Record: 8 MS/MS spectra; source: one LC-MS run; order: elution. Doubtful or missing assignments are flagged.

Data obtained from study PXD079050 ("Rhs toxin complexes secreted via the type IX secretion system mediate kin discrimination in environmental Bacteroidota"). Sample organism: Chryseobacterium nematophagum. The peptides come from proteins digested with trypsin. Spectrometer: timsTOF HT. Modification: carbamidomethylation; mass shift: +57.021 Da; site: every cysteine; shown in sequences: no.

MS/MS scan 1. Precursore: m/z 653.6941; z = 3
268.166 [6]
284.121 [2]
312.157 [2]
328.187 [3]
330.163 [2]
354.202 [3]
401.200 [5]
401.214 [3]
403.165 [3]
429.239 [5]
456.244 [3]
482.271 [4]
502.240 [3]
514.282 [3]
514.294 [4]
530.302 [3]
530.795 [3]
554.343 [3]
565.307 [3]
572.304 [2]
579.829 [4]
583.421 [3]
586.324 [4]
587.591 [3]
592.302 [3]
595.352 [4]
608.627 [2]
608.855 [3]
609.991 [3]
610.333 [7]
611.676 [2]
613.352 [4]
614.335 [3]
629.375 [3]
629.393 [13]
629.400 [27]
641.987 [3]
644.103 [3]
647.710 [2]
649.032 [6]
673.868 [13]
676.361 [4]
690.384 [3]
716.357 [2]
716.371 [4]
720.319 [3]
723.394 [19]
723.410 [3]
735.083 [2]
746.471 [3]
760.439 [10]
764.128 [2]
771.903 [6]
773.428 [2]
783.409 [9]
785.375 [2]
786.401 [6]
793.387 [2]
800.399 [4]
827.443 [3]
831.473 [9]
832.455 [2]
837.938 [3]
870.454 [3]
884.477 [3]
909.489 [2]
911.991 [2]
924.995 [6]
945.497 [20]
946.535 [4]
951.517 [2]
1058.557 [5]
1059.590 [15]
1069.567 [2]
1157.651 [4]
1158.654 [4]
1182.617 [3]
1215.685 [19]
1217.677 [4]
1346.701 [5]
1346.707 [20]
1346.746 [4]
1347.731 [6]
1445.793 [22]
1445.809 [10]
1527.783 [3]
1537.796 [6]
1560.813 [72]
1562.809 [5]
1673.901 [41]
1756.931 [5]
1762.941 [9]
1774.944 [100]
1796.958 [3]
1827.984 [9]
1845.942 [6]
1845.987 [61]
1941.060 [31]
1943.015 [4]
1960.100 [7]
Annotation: 268.17 (b(3)-18), 328.19 (internal-LDV), 401.20 (internal-ATLD), 403.17 (internal-DVMG), 514.28 (b(5)), 530.30 (y(9)^2), 579.83 (y(10)^2), 595.35 (b(6)-18), 613.35 (b(6)), 629.40 (y(5)), 673.87 (y(12)^2), 723.39 (y(13)^2), 760.44 (y(6)), 771.90 (y(14)-18^2), 783.41 (b(8)-18), 831.47 (y(7)), 1059.59 (y(9)), 1158.65 (y(10)), 1215.69 (y(11)), 1346.71 (y(12)), 1445.79 (y(13)), 1560.81 (y(14)), 1673.90 (y(15)), 1756.93 (y(16)-18), 1774.94 (y(16)), 1827.98 (y(17)-18), 1845.99 (y(17))
Leading candidate: IATLDVMGVLDAMPEKKK 99%
Modified residues: none
Protein's organism: Chryseobacterium nematophagum

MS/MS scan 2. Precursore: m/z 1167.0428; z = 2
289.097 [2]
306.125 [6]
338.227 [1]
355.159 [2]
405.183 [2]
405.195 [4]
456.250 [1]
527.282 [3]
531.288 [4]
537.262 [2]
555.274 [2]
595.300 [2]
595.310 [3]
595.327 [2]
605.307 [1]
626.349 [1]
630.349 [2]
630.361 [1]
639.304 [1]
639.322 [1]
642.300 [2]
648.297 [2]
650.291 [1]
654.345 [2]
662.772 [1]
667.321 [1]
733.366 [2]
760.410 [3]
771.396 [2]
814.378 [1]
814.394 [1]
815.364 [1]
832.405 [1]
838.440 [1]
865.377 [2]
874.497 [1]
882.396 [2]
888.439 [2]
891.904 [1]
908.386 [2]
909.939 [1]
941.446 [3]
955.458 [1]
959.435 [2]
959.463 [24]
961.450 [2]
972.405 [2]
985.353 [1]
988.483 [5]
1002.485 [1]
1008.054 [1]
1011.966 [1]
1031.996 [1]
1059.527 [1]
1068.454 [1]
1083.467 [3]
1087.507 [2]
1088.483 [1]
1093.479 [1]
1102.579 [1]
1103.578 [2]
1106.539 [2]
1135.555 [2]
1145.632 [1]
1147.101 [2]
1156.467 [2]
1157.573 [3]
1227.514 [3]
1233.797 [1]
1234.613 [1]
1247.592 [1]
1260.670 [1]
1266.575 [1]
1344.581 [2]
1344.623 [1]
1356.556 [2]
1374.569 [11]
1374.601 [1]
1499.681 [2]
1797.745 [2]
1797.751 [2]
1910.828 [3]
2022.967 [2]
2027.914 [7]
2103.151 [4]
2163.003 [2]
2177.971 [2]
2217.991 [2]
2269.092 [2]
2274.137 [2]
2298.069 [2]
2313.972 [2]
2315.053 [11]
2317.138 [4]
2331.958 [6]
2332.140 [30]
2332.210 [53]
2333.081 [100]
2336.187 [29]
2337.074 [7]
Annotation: 456.25 (y(4)-18), 531.29 (y(5)), 630.36 (y(6)), 650.29 (b(5)-17), 667.32 (b(5)), 865.38 (b(7)-17), 882.40 (b(7)), 888.44 (y(8)), 1011.97 (y(18)^2), 1102.58 (y(10)), 1344.58 (b(11)), 2022.97 (y(18)), 2333.08 (p)
Leading candidate: YFNELTNMAM[Oxidation]LTEEVGEVAR 50%; YFNELTNM[Oxidation]AMLTEEVGEVAR 40%

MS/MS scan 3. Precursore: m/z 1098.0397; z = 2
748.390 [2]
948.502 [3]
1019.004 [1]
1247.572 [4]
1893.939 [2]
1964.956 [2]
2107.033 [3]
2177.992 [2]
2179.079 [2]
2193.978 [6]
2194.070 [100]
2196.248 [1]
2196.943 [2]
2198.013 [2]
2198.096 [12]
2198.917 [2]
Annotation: 748.39 (b(6)), 948.50 (b(8)), 1247.57 (y(12))
Leading candidate: KEVDIYSIPEGWMGLDAGSK 60%; something unlisted 40%

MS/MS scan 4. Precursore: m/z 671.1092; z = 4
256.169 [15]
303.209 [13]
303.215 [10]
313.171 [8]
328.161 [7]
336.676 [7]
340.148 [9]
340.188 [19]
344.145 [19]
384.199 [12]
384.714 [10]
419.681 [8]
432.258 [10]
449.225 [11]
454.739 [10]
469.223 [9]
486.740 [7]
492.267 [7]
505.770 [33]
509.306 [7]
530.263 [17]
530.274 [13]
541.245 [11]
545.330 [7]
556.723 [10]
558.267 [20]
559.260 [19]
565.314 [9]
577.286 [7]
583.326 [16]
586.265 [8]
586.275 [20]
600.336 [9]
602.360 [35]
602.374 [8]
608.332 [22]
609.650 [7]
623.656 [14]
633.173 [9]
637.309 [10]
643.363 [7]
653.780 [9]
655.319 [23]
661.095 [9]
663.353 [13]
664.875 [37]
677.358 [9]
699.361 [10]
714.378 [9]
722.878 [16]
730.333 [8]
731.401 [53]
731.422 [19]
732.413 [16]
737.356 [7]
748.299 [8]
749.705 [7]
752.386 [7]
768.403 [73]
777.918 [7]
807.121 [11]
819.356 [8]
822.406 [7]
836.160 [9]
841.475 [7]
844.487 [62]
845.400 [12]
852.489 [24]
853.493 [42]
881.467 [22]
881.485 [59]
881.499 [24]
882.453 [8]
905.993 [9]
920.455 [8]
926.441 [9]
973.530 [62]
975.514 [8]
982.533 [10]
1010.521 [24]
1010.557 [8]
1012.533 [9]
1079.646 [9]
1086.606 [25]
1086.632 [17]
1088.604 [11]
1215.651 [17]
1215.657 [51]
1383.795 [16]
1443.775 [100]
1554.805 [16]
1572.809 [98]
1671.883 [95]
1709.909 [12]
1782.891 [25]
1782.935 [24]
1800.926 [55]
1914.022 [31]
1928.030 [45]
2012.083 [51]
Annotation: 303.22 (y(2)), 340.19 (internal-ELP), 344.15 (internal-VED), 432.26 (y(3)), 505.77 (b(9)^2), 541.25 (b(5)-17), 545.33 (y(4)), 558.27 (b(5)), 602.36 (y(5)), 608.33 (y(10)^2), 664.88 (y(11)^2), 714.38 (y(6)-17), 731.40 (y(6)), 768.40 (b(7)), 777.92 (y(13)-18^2), 844.49 (y(7)), 853.49 (a(8)), 881.49 (b(8)), 973.53 (y(8)), 982.53 (a(9)), 1010.52 (b(9)), 1086.61 (y(9)), 1215.66 (y(10)), 1443.78 (y(12)), 1554.81 (y(13)-18), 1572.81 (y(13)), 1671.88 (y(14)), 1782.89 (y(15)-18), 1800.93 (y(15)), 1914.02 (y(16))
Leading candidate: NTRGELPIEVEDLEIEIEGLEKR 80%; NTRGEPLIEVEDLEIEIEGLEKR 20%

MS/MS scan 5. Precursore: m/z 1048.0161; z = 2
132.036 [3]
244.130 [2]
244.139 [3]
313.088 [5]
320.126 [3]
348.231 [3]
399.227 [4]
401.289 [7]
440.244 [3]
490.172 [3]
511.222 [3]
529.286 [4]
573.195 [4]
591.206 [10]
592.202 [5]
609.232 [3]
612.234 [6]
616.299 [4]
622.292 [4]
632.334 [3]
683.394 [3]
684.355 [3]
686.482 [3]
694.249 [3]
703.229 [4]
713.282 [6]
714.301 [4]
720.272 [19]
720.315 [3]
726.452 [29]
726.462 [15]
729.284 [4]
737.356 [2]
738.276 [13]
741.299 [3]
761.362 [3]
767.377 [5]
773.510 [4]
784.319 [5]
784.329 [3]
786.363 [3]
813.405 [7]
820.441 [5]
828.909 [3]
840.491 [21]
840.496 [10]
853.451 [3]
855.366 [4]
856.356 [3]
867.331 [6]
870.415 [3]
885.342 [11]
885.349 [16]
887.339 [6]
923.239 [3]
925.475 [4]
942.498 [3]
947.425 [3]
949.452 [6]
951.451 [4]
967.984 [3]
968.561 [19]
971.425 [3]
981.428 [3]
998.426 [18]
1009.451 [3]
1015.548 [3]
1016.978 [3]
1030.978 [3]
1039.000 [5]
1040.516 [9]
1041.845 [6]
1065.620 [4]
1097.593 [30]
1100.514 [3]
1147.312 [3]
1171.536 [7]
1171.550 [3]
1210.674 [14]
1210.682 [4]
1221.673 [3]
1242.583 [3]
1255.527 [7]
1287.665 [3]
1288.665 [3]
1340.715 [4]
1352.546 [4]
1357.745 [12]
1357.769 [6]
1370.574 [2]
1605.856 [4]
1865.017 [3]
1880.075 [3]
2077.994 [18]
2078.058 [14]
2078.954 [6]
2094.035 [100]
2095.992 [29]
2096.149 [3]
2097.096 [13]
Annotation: 401.29 (y(3)), 573.20 (b(5)-18), 591.21 (b(5)), 720.27 (b(6)-18), 726.45 (y(6)), 738.28 (b(6)), 840.50 (y(7)), 867.33 (b(7)-18), 885.34 (b(7)), 968.56 (y(8)), 998.43 (b(8)), 1039.00 (p-18^2), 1097.59 (y(9)), 1210.68 (y(10)), 1255.53 (b(10)), 1340.72 (y(11)-17), 1352.55 (b(11)-17), 1357.75 (y(11)), 1605.86 (y(13))
Leading candidate: DMQDTFFIEQNPDILLR 99%
Modified residues: none
Protein's organism: Chryseobacterium nematophagum

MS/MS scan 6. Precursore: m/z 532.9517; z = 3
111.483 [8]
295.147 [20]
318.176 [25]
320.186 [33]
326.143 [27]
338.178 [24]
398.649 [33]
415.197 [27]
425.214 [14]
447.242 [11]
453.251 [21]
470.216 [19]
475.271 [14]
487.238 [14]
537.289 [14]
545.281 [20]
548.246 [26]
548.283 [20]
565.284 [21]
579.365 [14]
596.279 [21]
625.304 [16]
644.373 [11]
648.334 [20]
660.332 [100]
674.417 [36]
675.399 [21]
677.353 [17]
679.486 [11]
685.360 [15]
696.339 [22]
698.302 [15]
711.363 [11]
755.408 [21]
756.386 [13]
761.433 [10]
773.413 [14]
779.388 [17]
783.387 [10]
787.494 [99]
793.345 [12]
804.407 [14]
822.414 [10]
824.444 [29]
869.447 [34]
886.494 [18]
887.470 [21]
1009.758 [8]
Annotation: 318.18 (y(3)), 415.20 (y(4)-17), 660.33 (y(6)), 711.36 (b(6)), 755.41 (y(7)-18), 756.39 (y(7)-17), 773.41 (y(7)), 824.44 (b(7)), 886.49 (y(8))
Leading candidate: FGYPVFIILDNNGK 90%
Modified residues: none

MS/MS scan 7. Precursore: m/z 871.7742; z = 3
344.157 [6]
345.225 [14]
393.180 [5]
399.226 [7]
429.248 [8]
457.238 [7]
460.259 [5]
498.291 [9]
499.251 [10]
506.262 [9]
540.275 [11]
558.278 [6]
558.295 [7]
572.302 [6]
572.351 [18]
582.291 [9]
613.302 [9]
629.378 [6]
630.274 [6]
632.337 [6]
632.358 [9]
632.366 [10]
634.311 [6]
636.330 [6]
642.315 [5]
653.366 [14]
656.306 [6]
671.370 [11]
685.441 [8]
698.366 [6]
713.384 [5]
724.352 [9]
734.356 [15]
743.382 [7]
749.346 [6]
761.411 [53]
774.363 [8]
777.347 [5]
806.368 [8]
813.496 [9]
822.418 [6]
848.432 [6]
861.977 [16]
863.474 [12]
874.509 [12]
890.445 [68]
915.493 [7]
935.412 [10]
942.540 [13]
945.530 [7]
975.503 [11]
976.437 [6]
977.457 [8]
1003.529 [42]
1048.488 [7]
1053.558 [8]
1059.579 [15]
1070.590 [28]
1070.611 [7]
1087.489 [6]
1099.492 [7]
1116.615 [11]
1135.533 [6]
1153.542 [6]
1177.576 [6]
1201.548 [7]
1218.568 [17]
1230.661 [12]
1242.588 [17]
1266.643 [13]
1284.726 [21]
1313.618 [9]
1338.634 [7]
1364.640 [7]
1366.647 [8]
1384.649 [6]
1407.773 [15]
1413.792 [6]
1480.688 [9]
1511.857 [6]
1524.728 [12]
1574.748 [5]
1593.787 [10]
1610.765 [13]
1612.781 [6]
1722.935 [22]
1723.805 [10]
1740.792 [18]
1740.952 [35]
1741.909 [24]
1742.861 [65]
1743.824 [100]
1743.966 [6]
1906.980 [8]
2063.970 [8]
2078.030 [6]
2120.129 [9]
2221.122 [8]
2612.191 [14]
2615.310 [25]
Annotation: 393.18 (b(4)), 506.26 (b(5)), 632.36 (y(6)), 634.31 (b(6)), 743.38 (y(7)-18), 761.41 (y(7)), 806.37 (b(8)), 890.45 (y(8)), 935.41 (b(9)), 1003.53 (y(9)), 1048.49 (b(10)), 1116.62 (y(10)), 1135.53 (b(11)), 1218.57 (b(12)-18), 1230.66 (y(11)), 1610.77 (b(15)), 2221.12 (y(20))
Leading candidate: SAFSLQGDELSTFNLLEEDGTIVK 99%
Modified residues: none

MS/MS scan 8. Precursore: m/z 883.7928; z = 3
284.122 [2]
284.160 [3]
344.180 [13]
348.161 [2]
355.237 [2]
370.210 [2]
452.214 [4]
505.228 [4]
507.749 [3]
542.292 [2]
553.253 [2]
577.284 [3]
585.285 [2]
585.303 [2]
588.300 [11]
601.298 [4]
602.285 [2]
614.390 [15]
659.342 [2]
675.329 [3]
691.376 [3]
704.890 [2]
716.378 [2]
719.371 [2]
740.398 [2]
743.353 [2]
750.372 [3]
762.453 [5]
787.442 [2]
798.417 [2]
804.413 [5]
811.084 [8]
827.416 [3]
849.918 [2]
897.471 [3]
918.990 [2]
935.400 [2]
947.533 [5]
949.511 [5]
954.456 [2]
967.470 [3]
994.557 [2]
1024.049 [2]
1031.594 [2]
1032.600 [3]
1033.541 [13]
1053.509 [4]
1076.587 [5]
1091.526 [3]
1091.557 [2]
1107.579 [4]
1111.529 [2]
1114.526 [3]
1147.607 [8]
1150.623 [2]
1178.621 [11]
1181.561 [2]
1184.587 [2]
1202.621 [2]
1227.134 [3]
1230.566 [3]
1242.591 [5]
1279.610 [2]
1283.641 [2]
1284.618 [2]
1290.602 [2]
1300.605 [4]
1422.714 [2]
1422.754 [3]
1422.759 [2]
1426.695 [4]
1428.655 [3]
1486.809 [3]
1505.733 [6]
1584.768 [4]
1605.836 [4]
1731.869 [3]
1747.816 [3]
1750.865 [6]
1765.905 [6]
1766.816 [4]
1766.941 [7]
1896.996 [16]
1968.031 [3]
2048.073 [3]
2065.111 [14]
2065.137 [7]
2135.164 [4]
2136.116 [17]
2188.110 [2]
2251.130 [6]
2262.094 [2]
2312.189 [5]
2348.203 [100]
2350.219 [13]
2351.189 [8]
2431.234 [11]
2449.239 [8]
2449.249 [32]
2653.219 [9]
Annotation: 284.12 (internal-PDA), 284.16 (b(3)-18), 452.21 (internal-PDAPA), 585.29 (b(6)), 614.39 (y(5)), 947.53 (y(7)), 1024.05 (y(18)-18^2), 1076.59 (y(8)), 1147.61 (y(9)), 1178.62 (b(22)-18^2), 1242.59 (b(13)), 1897.00 (y(16)), 1968.03 (y(17)), 2048.07 (y(18)-17), 2065.11 (y(18)), 2136.12 (y(19)), 2251.13 (y(20)), 2348.20 (y(21)), 2431.23 (y(22)-18), 2449.24 (y(22))
Leading candidate: VTTPDAPAPYSAALFAEWFPKLEK 99%
Modified residues: none
Protein's organism: Chryseobacterium nematophagum